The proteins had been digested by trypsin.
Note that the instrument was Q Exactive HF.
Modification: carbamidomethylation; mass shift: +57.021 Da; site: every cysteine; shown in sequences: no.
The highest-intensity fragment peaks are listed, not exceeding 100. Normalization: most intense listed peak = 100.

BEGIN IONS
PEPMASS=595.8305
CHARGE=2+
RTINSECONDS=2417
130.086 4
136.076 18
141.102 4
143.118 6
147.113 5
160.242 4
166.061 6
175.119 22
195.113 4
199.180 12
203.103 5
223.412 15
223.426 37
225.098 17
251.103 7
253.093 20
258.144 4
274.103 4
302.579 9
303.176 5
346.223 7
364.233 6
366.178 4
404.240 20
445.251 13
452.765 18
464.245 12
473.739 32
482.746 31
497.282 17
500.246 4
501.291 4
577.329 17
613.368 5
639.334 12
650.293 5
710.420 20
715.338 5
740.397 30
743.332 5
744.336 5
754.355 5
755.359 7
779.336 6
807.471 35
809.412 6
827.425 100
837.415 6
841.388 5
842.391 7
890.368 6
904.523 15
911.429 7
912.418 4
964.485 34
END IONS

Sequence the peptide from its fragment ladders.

A neutral mass of 1189.646 Da follows from the precursor at m/z 595.8305 with charge 2+.

y ladder, starting at 19.018 for water plus a proton, read from the C-terminus:
y1 175.119: +156.101 = R
y 464.245: +289.126 = a gap of unknown composition
y 577.329: +113.084 = L/I
y 740.397: +163.068 = Y
y 827.425: +87.028 = S
y 964.485: +137.060 = H
How far from the last y ion to MH+? 226.17 = tentatively L/I + L/I

From these steps alone: {226.17}HSYL{289.126}R. Read L as L or I.

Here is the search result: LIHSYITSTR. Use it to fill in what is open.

LI weighs 226.168, for the gap of 226.17.
TST weighs 289.127, for the gap of 289.126.
Its calculated mass is 1189.646 Da, and the precursor gives 1189.646.

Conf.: 0.99
Assigned peaks:
136.076: immonium Y
175.119: y_1
199.180: a_2
225.098: internal HS
251.103: internal SY
346.223: b_3-H2O
364.233: b_3
464.245: y_4
473.739: y_8-H2O²⁺
482.746: y_8²⁺
577.329: y_5
740.397: y_6
809.412: y_7-H2O
827.425: y_7
964.485: y_8